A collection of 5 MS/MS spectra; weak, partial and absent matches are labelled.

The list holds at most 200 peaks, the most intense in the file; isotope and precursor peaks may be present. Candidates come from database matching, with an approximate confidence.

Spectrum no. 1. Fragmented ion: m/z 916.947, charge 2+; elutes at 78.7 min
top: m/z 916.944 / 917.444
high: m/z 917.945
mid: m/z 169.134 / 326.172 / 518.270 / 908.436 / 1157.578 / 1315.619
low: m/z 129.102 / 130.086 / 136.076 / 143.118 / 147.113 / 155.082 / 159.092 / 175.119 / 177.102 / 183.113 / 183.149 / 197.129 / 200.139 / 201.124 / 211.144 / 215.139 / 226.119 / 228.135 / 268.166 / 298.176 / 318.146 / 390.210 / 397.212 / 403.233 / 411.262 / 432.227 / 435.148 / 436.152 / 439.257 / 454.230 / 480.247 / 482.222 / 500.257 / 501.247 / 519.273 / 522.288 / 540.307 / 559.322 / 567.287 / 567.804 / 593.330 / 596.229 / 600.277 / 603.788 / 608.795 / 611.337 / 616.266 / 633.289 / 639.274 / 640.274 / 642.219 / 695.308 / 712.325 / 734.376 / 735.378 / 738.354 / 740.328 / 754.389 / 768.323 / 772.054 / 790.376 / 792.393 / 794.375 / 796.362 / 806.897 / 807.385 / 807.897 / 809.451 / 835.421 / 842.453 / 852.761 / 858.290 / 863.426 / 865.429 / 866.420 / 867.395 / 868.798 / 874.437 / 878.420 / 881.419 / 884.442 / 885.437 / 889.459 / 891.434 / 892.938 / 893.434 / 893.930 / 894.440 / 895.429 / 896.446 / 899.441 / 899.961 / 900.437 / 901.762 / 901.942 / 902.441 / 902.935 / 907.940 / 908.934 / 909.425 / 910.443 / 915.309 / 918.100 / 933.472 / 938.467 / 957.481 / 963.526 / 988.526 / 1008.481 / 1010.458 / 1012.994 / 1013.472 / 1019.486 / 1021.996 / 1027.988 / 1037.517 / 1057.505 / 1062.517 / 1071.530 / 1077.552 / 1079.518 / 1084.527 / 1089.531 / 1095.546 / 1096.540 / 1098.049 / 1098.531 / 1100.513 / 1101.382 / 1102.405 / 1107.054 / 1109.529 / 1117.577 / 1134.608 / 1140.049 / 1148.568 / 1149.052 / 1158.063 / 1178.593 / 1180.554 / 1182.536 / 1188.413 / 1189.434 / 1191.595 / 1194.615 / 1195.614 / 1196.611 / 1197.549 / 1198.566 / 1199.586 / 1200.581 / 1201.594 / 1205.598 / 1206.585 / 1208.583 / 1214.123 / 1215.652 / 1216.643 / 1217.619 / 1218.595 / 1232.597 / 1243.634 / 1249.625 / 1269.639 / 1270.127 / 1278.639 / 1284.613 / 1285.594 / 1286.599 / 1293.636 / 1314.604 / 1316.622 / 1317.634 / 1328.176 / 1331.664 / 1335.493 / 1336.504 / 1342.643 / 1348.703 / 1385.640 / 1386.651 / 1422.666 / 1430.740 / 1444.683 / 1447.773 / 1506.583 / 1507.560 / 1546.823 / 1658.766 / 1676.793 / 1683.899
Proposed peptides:
1. YGPIADVSIVYDQQSR plus a sodium ion in place of a proton (+21.982 Da), site not determined, 90%
From protein: Transformer-2 protein homolog beta (TRA2B, P62995)
Precursor neutral mass: 1831.879 Da
Identified fragments: 175.119 [y1], 390.210 [y3], 518.270 [y4], 633.289 [y5], 796.362 [y6], 895.429 [y7], 1095.546 [y9], 1194.615 [y10], 806.897 [y14++], 835.421 [y15++], 318.146 [b3], 639.274 [b6], 738.354 [b7], 938.467 [b9], 1037.517 [b10], 1200.581 [b11], 1315.619 [b12], 1658.766 [b15], 500.257 [y4-H2O], 501.247 [y4-NH3], 616.266 [y5-NH3], 1314.604 [y11-NH3], 1385.640 [y12-NH3], 907.940 [parent-H2O++], 908.436 [parent-NH3++], 916.944 [parent++], 268.166 [internal GPI], 136.076 [immonium Y], 519.273 [y4 isotope], 640.274 [b6 isotope], 908.934 [parent-NH3++ isotope], 917.444 [parent++ isotope], 917.945 [parent++ 2nd isotope], 1096.540 [y9 isotope], 1195.614 [y10 isotope], 1196.611 [y10 2nd isotope], 1201.594 [b11 isotope], 1316.622 [b12 isotope], 1317.634 [b12 2nd isotope], 1386.651 [y12-NH3 isotope]

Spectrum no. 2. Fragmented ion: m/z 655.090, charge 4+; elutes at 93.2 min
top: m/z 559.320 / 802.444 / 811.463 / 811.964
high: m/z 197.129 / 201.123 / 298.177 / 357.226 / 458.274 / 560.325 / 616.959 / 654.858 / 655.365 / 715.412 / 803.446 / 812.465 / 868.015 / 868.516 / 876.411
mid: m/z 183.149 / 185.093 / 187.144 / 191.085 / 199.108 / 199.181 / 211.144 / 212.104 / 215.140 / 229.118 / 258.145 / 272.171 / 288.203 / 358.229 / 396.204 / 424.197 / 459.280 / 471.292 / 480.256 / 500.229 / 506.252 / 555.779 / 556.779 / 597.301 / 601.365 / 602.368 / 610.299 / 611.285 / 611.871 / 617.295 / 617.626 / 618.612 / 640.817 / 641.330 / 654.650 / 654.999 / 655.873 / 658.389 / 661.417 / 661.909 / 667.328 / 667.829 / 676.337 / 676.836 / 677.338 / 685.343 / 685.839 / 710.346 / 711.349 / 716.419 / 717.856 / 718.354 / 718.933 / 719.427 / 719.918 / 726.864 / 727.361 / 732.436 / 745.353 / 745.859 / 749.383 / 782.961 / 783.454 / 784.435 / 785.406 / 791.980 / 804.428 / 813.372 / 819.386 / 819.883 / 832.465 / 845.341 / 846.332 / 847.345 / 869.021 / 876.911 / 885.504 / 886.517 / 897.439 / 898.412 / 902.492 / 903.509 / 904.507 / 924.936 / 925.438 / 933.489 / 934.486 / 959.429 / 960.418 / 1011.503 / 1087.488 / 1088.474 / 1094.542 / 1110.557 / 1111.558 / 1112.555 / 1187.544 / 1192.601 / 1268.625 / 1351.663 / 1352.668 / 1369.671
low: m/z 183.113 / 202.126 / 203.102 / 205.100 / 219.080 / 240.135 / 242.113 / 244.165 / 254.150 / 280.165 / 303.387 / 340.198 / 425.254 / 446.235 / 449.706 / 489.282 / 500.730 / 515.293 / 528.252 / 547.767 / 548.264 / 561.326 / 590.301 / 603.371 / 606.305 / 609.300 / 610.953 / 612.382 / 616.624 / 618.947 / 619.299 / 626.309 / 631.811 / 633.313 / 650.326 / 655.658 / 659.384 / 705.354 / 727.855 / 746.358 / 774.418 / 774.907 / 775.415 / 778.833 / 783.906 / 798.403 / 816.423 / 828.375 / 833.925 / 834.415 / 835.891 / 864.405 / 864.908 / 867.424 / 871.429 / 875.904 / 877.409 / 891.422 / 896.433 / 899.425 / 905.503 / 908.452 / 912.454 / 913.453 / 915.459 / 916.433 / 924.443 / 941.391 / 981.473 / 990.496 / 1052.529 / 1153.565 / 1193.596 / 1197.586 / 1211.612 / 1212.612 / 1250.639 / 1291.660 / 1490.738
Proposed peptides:
1. LTTPTYGDLNHLVSATMSGVTTS[Dehydrated]LR, 40%
Precursor neutral mass: 2616.331 Da
Identified fragments: 288.203 [y2], 357.226 [y3], 458.274 [y4], 559.320 [y5], 280.165 [y5++], 658.389 [y6], 715.412 [y7], 802.444 [y8], 933.489 [y9], 1192.601 [y12], 1291.660 [y13], 1052.529 [y20++], 215.140 [b2], 908.452 [b17++], 340.198 [y3-NH3], 784.435 [y8-H2O], 1094.542 [y21-NH3++], 197.129 [b2-H2O], 298.177 [b3-H2O], 833.925 [b16-H2O++], 834.415 [b16-NH3++], 187.144 [a2], 240.135 [internal VSA-H2O], 258.145 [internal VSA], 358.229 [y3 isotope], 459.280 [y4 isotope], 560.325 [y5 isotope], 561.326 [y5 2nd isotope], 716.419 [y7 isotope], 803.446 [y8 isotope], 934.486 [y9 isotope], 1193.596 [y12 isotope]

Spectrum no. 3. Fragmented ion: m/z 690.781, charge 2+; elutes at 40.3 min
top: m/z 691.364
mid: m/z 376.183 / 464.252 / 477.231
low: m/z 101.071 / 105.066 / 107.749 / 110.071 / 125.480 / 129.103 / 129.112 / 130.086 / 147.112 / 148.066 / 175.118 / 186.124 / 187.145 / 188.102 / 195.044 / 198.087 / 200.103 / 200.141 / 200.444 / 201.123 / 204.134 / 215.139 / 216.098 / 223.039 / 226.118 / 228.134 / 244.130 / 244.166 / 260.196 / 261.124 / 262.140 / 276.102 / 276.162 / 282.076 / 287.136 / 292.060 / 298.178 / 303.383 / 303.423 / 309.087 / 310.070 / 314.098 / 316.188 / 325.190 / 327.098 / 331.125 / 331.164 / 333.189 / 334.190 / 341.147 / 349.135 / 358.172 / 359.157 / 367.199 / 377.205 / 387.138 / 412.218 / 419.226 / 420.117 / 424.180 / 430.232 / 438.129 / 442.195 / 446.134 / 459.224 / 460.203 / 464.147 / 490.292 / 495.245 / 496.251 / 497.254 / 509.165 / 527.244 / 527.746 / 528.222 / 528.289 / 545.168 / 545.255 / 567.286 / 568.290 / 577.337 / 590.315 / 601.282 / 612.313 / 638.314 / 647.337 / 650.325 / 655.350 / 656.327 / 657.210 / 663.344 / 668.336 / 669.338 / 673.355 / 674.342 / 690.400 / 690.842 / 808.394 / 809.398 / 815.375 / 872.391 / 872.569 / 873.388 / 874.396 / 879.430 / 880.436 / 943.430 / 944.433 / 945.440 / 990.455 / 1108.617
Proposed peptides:
1. C[Trioxidation]ASQAGM[Oxidation]TAYGTR, 85%
From protein: Calponin-3 (CNN3, Q15417)
Precursor neutral mass: 1379.547 Da
Identified fragments: 175.118 [y1], 333.189 [y3], 496.251 [y4], 567.286 [y5], 668.336 [y6], 815.375 [y7], 872.391 [y8], 943.430 [y9], 223.039 [b2], 310.070 [b3], 438.129 [b4], 509.165 [b5], 650.325 [y6-H2O], 808.394 [y8-CH4SO], 879.430 [y9-CH4SO], 527.244 [y10-H2O++], 292.060 [b3-H2O], 420.117 [b4-H2O], 195.044 [a2], 282.076 [a3], 276.102 [internal AGM[Oxidation]], 287.136 [internal ASQ], 358.172 [internal ASQA], 101.071 [immonium Q], 129.112 [immonium R], 334.190 [y3 isotope], 497.254 [y4 isotope], 527.746 [y10-H2O++ isotope], 568.290 [y5 isotope], 669.338 [y6 isotope], 809.398 [y8-CH4SO isotope], 873.388 [y8 isotope], 874.396 [y8 2nd isotope], 880.436 [y9-CH4SO isotope], 944.433 [y9 isotope], 945.440 [y9 2nd isotope]

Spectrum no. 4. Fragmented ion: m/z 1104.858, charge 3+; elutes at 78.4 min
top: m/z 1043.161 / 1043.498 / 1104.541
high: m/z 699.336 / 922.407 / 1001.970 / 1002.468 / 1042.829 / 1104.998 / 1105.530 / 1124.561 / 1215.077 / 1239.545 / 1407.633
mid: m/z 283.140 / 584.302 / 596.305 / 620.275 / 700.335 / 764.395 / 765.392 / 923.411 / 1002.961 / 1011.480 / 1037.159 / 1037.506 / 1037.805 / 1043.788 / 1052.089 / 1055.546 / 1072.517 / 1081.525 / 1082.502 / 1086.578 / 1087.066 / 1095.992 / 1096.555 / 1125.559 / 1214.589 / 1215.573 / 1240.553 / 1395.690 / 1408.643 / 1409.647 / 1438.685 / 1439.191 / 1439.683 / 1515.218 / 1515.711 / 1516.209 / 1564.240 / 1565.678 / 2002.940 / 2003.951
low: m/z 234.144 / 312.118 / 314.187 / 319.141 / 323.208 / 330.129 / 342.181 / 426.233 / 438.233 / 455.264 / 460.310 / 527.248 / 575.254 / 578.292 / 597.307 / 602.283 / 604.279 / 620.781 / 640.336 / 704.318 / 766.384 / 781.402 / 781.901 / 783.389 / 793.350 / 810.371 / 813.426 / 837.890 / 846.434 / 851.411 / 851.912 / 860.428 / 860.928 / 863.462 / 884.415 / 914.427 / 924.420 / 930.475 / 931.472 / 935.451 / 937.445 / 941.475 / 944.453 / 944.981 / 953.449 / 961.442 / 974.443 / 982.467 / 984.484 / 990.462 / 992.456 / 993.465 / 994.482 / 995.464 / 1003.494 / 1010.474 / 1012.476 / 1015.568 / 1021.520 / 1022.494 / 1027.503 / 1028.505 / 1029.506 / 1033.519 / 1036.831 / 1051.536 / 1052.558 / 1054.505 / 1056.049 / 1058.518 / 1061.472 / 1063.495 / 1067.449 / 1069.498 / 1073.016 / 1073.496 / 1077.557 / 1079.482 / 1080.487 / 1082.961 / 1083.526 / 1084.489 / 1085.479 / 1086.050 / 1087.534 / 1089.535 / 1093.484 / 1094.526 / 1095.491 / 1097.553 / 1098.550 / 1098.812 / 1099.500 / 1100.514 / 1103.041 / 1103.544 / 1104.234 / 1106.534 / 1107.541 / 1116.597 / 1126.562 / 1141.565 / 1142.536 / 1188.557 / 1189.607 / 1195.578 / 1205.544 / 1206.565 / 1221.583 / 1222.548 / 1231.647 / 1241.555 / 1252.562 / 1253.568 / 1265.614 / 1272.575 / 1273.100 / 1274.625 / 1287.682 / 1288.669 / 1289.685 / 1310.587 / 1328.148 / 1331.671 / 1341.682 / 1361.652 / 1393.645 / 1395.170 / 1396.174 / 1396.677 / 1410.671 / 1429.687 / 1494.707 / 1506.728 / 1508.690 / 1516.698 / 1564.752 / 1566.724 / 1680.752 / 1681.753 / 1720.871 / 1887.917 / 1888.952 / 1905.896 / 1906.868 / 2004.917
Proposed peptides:
1. NAPPFLEDPSQ[Deamidated]LPPKDGTPAPGYPSYQQYH, 20%
2. NAPPFLEDPSQLPPKDGTPAPGYPSYQQYH picked at isotope +1, 20%
The extra dalton could be deamidation or an isotope peak.
Precursor neutral mass: 3311.552 Da
Identified fragments under the best match: 319.141 [y2], 575.254 [y4], 922.407 [y7], 1085.479 [y8], 1239.545 [y10], 620.275 [y10++], 1310.587 [y11], 1407.633 [y12], 704.318 [y12++], 1508.690 [y13], 1565.678 [y14], 1680.752 [y15], 1001.970 [y18++], 1058.518 [y19++], 1272.575 [y23++], 1393.645 [y25++], 1564.240 [y28++], 1043.161 [y28+++], 283.140 [b3], 640.336 [b6], 884.415 [b8], 1905.896 [b18], 953.449 [b18++], 2002.940 [b19], 1037.506 [b20++], 1086.050 [b21++], 1067.449 [y8-H2O], 1206.565 [y22-NH3++], 1506.728 [y27-H2O++], 1887.917 [b18-H2O], 944.453 [b18-H2O++], 993.465 [b19-NH3++], 1028.505 [b20-H2O++], 323.208 [internal PPK], 342.181 [internal PPF], 438.233 [internal PPKD], 455.264 [internal PPFL], 596.305 [internal PPKDGT], 602.283 [internal PFLED], 699.336 [internal PPFLED], 597.307 [internal PPKDGT isotope], 620.781 [y10++ isotope], 700.335 [internal PPFLED isotope], 923.411 [y7 isotope], 924.420 [y7 2nd isotope], 1002.468 [y18++ isotope], 1002.961 [y18++ 2nd isotope], 1043.498 [y28+++ isotope], 1240.553 [y10 isotope], 1241.555 [y10 2nd isotope], 1408.643 [y12 isotope], 1409.647 [y12 2nd isotope], 1564.752 [y28++ isotope], 1681.753 [y15 isotope], 2003.951 [b19 isotope]

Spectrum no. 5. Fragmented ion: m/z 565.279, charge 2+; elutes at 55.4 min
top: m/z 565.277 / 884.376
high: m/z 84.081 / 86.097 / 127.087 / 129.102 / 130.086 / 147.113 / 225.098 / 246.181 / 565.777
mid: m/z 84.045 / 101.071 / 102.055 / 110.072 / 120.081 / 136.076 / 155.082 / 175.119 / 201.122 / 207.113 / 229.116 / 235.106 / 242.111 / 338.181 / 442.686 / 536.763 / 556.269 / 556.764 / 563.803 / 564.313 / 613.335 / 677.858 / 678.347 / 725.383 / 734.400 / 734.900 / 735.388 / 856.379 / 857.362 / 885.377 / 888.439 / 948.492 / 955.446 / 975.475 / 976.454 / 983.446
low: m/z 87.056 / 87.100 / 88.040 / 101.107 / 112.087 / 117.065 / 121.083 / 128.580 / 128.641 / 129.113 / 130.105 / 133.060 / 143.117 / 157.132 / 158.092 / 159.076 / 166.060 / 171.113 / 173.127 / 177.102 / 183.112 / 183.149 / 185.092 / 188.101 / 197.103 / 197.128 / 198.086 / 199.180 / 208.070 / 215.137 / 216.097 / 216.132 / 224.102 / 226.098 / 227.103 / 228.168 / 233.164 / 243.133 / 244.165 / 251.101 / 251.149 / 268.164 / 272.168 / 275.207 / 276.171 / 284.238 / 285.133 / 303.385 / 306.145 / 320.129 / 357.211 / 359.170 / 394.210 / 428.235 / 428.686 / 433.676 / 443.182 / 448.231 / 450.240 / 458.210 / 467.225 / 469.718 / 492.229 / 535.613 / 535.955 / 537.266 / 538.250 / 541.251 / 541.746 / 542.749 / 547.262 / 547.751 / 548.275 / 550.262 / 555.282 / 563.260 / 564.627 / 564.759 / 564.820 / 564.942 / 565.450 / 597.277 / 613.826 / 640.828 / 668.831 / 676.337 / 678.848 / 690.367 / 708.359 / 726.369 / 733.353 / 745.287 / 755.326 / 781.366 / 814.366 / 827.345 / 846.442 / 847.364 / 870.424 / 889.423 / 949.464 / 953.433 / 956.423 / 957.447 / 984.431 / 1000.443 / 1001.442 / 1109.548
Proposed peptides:
1. GPSYGLSAEVK with a sodium ion in place of a proton (+21.982 Da) (unlocalised), 90%
Precursor neutral mass: 1128.543 Da
Identified fragments: 147.113 [y1], 246.181 [y2], 725.383 [y7], 888.439 [y8], 975.475 [y9], 536.763 [y10++], 155.082 [b2], 242.111 [b3], 733.353 [b8], 884.376 [b9], 983.446 [b10], 129.102 [y1-H2O], 130.086 [y1-NH3], 538.250 [y5-NH3], 708.359 [y7-NH3], 224.102 [b3-H2O], 127.087 [a2], 856.379 [a9], 955.446 [a10], 556.269 [parent-H2O++], 556.764 [parent-NH3++], 565.277 [parent++], 143.117 [internal GL-CO], 159.076 [internal SA], 171.113 [internal GL], 173.127 [internal LS-CO], 183.112 [internal LS-H2O], 185.092 [internal PS], 201.122 [internal LS], 251.101 [internal SY], 84.081 [immonium K-NH3], 86.097 [immonium L/I], 101.107 [immonium K], 136.076 [immonium Y], 87.100 [immonium L/I isotope], 130.105 [y1-H2O isotope], 537.266 [y10++ isotope], 565.777 [parent++ isotope], 885.377 [b9 isotope]

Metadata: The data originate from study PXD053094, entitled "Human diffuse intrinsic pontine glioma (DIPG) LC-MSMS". Derived from Homo sapiens. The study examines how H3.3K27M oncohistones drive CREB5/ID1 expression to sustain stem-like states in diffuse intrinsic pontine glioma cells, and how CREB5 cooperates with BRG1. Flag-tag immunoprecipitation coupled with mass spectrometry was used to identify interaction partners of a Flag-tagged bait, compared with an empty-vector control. Recorded for this sample: material: anti-Flag immunoprecipitate from whole-cell lysate; extract: Flag affinity pull-down, SDS-PAGE gel bands. Peptides were produced with trypsin as the protease. Instrument: Q Exactive HF (fragmentation by HCD).